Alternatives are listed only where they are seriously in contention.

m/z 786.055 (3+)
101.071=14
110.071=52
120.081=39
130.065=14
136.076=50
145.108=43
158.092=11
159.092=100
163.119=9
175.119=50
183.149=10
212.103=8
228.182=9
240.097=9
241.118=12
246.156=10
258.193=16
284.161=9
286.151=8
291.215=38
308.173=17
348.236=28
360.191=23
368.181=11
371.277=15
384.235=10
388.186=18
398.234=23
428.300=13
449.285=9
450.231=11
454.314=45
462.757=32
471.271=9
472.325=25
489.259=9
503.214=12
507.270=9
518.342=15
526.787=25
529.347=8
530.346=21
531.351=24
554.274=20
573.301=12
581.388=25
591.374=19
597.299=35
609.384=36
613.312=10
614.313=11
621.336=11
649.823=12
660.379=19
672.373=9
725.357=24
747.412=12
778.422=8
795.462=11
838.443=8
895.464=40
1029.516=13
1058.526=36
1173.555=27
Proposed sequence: [+144.1021]-LLTHWEQMDYGLQFTSSR 99%
Mods: an iTRAQ 4-plex tag on the N-terminus; Molecular formula: C103[13C]3H158N27[15N]O31S; Matched intensity: 62%; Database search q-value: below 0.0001; From protein: ORM1-like protein 2 (Ormdl2, Q9CQZ0); Protein's organism: Mus musculus; Measured neutral mass: 2355.143 Da; Stretches of unproven order: T15-S17
What each peak is: 159.092 [immonium W] | 110.071 [immonium H] | 136.076 [immonium Y] | 175.119 [y1] | 454.314 [b3-H2O] | 145.108 [whole tag] | 895.464 [y8] | 120.081 [immonium F] | 1058.526 [y9] | 609.384 [b4] | 597.299 [y5] | 462.757 [b6++] | 1173.555 [y10] | 581.388 [a4] | 472.325 [b3] | 526.787 [b7++] | 725.357 [y6] | 398.234 [b5++] | 591.374 [b4-H2O] | 258.193 [b1] | 371.277 [b2] | 101.071 [immonium Q] | 649.823 [b9++] | 158.092 [y1-NH3] | 450.231 [y4] | 795.462 [b5] | 838.443 [y7]

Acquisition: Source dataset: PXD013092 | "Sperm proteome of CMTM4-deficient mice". The sample was prepared from Mus musculus. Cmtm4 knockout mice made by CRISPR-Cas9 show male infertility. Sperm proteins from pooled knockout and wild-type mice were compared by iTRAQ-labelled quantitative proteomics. Digested with trypsin. For these measurements the instrument was Q Exactive.